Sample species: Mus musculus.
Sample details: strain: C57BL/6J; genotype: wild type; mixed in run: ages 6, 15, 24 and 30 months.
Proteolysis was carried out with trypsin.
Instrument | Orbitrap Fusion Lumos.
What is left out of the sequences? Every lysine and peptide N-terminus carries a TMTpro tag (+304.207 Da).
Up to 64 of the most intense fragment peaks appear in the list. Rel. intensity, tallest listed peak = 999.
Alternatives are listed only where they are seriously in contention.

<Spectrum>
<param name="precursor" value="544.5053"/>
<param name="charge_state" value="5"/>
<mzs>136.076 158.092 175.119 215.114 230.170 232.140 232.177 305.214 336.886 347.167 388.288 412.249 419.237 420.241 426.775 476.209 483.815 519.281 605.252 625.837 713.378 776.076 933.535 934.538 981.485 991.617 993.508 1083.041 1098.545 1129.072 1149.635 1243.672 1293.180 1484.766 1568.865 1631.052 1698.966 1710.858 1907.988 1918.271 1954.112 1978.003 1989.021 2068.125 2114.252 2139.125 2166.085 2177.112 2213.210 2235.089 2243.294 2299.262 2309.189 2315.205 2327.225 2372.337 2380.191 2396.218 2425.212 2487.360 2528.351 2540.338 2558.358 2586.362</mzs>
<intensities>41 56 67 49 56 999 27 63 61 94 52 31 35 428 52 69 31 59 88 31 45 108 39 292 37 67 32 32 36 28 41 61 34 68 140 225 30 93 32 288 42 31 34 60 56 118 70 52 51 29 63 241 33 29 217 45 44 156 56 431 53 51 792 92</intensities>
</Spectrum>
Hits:
1. DKRPEGYNLKEEDGR: near certain
PTMs: only the fixed ones
Chemical formula: C99[13C]21H195N27[15N]6O37
Calculated monoisotopic mass: 2717.4918 Da
Mass error: -0.6 ppm
Bonds covered: 11 of 14
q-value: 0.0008
Protein match: Serine/threonine-protein phosphatase 2A 55 kDa regulatory subunit B alpha isoform (Ppp2r2a, Q6P1F6)
Residues: 128-142
Order taken from the database: P4-E5, G6-N8
What each peak is: [(136.076, "imm(Y)"), (158.092, "y(1)-NH3"), (175.119, "y(1)"), (215.114, "y(2)-NH3"), (232.140, "y(2)"), (305.214, "intact tag"), (336.886, "b(3)^3"), (347.167, "y(3)"), (412.249, "b(5)^3"), (420.241, "b(1)"), (426.775, "b(2)^2"), (476.209, "y(4)"), (519.281, "y(6)^2"), (605.252, "y(5)"), (991.617, "b(3)-NH3"), (1484.766, "y(10)"), (1568.865, "b(8)"), (1710.858, "y(12)"), (2114.252, "b(10)"), (2243.294, "b(11)"), (2299.262, "y(14)"), (2372.337, "b(12)"), (2487.360, "b(13)")]